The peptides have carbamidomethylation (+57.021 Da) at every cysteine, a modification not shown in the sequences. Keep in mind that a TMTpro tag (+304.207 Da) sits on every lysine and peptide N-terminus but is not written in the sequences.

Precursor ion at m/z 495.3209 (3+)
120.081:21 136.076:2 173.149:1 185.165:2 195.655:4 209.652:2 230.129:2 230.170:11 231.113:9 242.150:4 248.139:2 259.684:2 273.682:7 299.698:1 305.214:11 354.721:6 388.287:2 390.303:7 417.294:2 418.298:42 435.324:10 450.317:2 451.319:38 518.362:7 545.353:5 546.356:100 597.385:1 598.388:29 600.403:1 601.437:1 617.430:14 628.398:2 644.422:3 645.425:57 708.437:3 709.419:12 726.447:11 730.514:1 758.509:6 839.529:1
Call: LQVIQFK
ID confidence: 99%
Competing matches: none close
Formula: C58[13C]14H120N12[15N]4O16; Mass error: -0.7 ppm; Intensity explained: 83%; Bonds covered: 6 of 6; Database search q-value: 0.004; Precursor neutral mass: 1482.941 Da; Order not shown by the fragments: none
What each peak is: 546.356 b2 | 645.425 b3 | 418.298 b1 | 451.319 y1 | 598.388 y2 | 120.081 immonium F | 617.430 a3 | 709.419 y3-NH3 | 305.214 cleaved tag | 726.447 y3 | 518.362 a2 | 390.303 a1 | 758.509 b4 | 242.150 int(IQ) | 708.437 y3-H2O | 628.398 b3-NH3 | 839.529 y4 | 730.514 a4 | 299.698 y2^2

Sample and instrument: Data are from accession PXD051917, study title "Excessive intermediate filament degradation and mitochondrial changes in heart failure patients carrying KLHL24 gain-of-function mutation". Organism of origin: Homo sapiens. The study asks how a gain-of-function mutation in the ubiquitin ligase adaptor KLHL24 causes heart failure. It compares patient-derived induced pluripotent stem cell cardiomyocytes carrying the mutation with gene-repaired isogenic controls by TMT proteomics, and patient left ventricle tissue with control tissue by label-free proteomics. The protease used was trypsin. The fragmentation method was HCD, and the measurements were made on Orbitrap Exploris 480.